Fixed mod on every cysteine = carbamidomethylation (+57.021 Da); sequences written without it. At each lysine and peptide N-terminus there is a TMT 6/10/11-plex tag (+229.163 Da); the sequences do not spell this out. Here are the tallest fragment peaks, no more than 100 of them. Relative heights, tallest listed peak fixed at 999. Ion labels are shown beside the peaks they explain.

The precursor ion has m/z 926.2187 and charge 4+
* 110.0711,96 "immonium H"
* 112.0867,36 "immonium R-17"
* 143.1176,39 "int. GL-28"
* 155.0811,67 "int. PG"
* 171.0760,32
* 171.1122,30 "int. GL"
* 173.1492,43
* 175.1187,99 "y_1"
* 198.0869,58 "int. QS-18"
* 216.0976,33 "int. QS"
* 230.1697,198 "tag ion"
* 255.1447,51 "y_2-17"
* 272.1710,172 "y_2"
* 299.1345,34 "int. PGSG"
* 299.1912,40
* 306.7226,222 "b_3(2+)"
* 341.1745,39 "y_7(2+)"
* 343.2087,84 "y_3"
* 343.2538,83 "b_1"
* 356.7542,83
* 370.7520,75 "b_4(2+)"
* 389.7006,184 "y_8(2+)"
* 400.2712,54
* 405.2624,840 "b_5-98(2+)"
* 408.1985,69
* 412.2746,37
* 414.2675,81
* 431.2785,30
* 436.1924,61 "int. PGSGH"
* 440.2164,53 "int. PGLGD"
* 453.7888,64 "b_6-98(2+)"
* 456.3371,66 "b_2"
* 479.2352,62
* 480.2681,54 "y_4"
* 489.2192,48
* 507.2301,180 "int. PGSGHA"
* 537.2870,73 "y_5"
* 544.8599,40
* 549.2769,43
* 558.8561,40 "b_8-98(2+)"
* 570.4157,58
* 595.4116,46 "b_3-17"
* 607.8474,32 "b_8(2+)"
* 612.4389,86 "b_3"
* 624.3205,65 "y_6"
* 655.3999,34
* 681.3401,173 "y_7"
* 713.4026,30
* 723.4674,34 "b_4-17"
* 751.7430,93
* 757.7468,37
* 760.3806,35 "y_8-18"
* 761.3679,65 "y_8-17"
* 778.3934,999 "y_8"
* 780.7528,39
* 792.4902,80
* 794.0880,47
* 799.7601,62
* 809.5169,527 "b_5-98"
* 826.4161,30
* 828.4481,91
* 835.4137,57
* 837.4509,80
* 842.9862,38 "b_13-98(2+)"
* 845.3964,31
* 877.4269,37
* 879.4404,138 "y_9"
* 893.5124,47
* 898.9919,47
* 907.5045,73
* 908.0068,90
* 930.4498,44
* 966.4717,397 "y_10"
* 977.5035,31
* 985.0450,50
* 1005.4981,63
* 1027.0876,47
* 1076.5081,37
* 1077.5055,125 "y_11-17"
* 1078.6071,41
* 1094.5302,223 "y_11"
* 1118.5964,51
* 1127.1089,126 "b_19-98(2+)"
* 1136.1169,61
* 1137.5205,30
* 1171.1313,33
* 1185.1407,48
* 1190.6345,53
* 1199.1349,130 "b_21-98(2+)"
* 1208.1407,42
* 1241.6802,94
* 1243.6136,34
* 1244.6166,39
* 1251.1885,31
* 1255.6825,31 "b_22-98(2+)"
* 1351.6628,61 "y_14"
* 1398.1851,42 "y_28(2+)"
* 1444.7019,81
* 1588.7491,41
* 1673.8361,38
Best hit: LLRQS[Phospho]PPLPGREEEPGLGDSGIQSTPGSGHAPR, 0.99
Modified residues: phosphorylation on S5; Molecular formula: C152[13C]4H255N47[15N]O54P; Theoretical neutral mass: 3700.8525 Da; Error: -1.8 ppm; Matched intensity: 70%; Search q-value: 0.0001; Organism: Homo sapiens; Measured neutral mass: 3700.846 Da; Order taken from the database: P6-L8, P9-D19, S20-I22

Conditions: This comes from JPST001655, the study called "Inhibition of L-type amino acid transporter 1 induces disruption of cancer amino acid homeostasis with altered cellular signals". Source organism: Homo sapiens. Phosphoproteomics of three human biliary tract cancer cell lines treated briefly with the LAT1 inhibitor JPH203 versus untreated controls. Cells were treated for 15 or 30 minutes to find immediate phosphorylation signaling changes. The sample: material: biliary tract cancer cells; strain: KKU-100; time: 15 min; extract: Fe(III)-IMAC phosphopeptide enrichment. The digest was prepared with trypsin. Instrument for these spectra: Q Exactive.